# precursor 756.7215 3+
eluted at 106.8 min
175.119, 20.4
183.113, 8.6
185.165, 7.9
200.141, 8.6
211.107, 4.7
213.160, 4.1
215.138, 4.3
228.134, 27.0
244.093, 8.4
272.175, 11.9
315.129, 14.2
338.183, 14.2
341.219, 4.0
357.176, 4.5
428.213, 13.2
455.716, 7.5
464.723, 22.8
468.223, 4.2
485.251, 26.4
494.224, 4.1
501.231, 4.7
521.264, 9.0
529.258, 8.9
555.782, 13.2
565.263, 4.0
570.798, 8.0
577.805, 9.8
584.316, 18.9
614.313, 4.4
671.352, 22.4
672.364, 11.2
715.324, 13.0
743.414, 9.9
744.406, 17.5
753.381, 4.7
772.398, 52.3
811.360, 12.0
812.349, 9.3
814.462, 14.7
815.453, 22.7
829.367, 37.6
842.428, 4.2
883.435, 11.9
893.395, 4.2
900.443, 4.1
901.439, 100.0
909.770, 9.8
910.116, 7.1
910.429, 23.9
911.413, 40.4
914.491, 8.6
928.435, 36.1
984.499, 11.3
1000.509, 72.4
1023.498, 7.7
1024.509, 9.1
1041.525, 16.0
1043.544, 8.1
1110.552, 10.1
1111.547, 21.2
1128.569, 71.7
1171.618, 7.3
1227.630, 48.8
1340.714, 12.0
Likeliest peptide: QDAITADNVLVQVETSVFYR
Confidence in the match: 99%
Modifications: none
Molecular formula: C100H158N26O34
Precursor error: -0.3 ppm
Backbone bonds with an ion: 17 of 19
Source protein: SPFH domain, Band 7 family protein (Pden_0057, A1AY30)
Residues: 81-100
Organism: Paracoccus denitrificans
Order not fixed by the main ion series: Q1-D2, A6-D7
Ion assignments: y1 at 175.119; internal VL-CO at 185.165; internal VQ-CO at 200.141; internal VL at 213.160; internal IT at 215.138; internal VQ at 228.134; b2 at 244.093; b3 at 315.129; y2 at 338.183; internal LVQ at 341.219; internal QVE at 357.176; b4 at 428.213; y3-NH3 at 468.223; y3 at 485.251; b5 at 529.258; y9-H2O^2+ at 555.782; y4 at 584.316; y10^2+ at 614.313; y5 at 671.352; b7 at 715.324; y6 at 772.398; b8-H2O at 811.360; b8-NH3 at 812.349; b8 at 829.367; y7-H2O at 883.435; a9 at 900.443; y7 at 901.439; b9-H2O at 910.429; b9-NH3 at 911.413; b9 at 928.435; y8 at 1000.509; b10-H2O at 1023.498; b10-NH3 at 1024.509; b10 at 1041.525; y9-H2O at 1110.552; y9-NH3 at 1111.547; y9 at 1128.569; y10 at 1227.630; y11 at 1340.714

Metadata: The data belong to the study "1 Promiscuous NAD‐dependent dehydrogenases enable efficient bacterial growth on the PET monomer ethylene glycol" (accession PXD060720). Biological source: Paracoccus denitrificans SD1. Conditions of this sample: material: cells. Digestion: trypsin. Spectra were acquired by HCD fragmentation; the instrument was Orbitrap Exploris 480.